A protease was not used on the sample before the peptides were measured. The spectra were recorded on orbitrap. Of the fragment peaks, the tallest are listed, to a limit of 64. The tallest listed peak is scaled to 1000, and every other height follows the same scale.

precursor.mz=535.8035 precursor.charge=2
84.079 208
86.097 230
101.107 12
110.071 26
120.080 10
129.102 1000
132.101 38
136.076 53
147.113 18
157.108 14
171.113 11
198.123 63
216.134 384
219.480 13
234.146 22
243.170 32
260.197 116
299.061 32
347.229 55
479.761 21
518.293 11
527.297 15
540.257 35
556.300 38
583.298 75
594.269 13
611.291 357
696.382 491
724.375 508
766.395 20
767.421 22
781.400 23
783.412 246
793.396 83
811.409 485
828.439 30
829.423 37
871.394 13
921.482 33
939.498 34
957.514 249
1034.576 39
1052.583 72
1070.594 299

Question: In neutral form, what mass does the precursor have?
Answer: The m/z less the proton mass (1.00728), all multiplied by 2, is 1069.592 Da.

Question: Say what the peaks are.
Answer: {"84.079": "imm. K-NH3", "86.097": "imm. L/I", "101.107": "imm. K", "132.101": "y1", "136.076": "imm. Y", "243.170": "y2-NH3", "260.197": "y2", "347.229": "y3", "527.297": "parent-NH3^2", "540.257": "b4", "583.298": "a5", "594.269": "b5-NH3", "611.291": "b5", "696.382": "a6", "724.375": "b6", "783.412": "a7", "793.396": "b7-H2O", "811.409": "b7", "921.482": "b8-H2O", "939.498": "b8", "1070.594": "parent"}

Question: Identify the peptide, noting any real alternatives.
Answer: RYYGAISKL [almost certain]